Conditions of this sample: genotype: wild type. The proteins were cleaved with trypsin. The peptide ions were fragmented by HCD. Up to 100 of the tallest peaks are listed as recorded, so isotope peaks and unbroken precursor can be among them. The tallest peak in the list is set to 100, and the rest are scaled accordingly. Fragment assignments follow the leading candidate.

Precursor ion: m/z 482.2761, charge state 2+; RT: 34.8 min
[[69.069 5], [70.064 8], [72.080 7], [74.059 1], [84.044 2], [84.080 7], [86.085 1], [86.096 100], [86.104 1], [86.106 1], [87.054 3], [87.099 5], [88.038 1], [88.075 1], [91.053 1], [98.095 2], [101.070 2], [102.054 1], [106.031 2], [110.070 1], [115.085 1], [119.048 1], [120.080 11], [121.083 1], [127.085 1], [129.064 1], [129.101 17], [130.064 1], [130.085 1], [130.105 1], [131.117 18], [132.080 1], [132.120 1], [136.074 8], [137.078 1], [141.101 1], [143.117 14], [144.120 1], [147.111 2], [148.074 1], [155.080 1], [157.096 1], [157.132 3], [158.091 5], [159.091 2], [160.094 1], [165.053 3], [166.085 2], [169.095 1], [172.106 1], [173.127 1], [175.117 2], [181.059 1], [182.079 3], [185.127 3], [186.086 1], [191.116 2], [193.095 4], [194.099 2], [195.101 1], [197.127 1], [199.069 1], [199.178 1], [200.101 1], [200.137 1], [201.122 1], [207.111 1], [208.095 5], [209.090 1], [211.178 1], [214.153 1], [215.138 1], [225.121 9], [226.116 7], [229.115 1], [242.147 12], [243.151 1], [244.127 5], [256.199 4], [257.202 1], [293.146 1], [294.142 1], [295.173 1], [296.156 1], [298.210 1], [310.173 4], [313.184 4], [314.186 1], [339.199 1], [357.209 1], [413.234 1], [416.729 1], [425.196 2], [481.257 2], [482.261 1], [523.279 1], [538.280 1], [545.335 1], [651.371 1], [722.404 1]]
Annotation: 182.079 (y1); 310.173 (y2); 425.196 (y3); 538.280 (y4); 651.371 (y5); 722.404 (y6); 242.147 (b2); 313.184 (b3); 293.146 (y2-NH3); 416.729 (y7-H2O 2+); 225.121 (b2-NH3); 295.173 (b3-H2O); 296.156 (b3-NH3); 214.153 (a2); 157.132 (int. AL-CO); 172.106 (int. QA-CO); 185.127 (int. AL); 200.101 (int. QA); 201.122 (int. LD-CO); 229.115 (int. LD); 244.127 (int. DK); 298.210 (int. ALL); 357.209 (int. LDK); 413.234 (int. ALLD); 84.044 (immonium Q-NH3); 84.080 (immonium K-NH3); 86.096 (immonium L/I); 88.038 (immonium D); 101.070 (immonium Q); 136.074 (immonium Y); 137.078 (immonium Y 13C); 243.151 (b2 13C); 314.186 (b3 13C)
Likeliest peptide: IQALLDKY
Confidence: 80%
Runners-up: none of these 20%
Neutral mass: 962.538 Da